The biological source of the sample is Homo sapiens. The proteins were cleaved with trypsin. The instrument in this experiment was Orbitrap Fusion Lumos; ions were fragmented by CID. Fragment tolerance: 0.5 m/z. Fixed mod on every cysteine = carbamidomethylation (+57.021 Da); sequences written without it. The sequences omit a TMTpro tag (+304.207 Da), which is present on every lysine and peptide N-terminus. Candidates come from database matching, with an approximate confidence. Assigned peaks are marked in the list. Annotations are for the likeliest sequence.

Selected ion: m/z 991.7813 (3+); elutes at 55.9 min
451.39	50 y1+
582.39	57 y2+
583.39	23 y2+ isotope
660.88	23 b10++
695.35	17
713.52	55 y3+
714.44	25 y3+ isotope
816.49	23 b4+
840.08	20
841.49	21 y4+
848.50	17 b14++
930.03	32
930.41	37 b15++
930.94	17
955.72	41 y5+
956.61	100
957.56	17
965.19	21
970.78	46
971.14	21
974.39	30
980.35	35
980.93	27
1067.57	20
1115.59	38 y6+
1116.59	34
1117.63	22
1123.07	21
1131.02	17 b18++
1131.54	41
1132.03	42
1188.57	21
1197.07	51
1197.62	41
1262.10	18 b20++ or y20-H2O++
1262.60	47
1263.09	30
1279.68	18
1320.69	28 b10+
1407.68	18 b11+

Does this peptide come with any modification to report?
No modification to report.

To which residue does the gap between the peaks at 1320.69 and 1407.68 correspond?
Between the peaks lies a gap of 86.99, matching serine (S), for which the residue mass is 87.03.

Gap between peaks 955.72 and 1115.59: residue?
Here the gap is 159.87, a match for cysteine (C) with carbamidomethylation with its residue mass of 160.03.

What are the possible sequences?
QHMDSSTSAASSSNYCNQMMK
Reliability: almost certain
Not ruled out: none in contention

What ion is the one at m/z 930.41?
You are looking at b15++ at m/z 930.41, which corresponds to the first 15 residues (QHMDSSTSAASSSNY), charge 2+.

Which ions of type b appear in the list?
b4, b10, b11, b14, b15 and b18.

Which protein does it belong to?
Ribonuclease pancreatic (RNASE1, P61823, Bos taurus), residues 37 to 57.

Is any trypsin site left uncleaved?
The peptide contains none.